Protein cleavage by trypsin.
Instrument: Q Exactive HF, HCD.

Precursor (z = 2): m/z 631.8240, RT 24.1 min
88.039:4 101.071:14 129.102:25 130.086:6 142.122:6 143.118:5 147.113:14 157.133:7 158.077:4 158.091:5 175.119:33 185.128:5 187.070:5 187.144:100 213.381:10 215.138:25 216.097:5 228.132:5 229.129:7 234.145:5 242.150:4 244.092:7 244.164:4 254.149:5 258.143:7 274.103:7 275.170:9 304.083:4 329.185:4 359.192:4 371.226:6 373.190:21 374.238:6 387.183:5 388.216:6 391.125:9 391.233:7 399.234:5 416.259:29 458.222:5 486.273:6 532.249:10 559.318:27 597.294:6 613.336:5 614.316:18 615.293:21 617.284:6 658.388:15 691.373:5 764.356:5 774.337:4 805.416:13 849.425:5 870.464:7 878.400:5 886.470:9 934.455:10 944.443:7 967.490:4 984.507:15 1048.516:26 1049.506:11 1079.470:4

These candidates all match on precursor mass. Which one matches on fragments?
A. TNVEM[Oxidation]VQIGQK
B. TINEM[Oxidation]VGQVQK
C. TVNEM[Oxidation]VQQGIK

Chosen: B (TINEM[Oxidation]VGQVQK). Looking at matched b and y ions, we get 3 for A, 11 for B and 1 for C.

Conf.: 0.99
Peak assignments: immonium Q = 101.07 | y1-18 = 129.10 | y1-17 = 130.09 | y1 = 147.11 | a2 = 187.14 | b2 = 215.14 | y2-17 = 258.14 | y2 = 275.17 | b3 = 329.19 | y3 = 374.24 | NEM[Oxidation] internal = 391.13 | b4 = 458.22 | y5 = 559.32 | y6 = 658.39 | y7 = 805.42 | y8-64 = 870.46 | y8 = 934.46 | y9-64 = 984.51 | y9 = 1048.52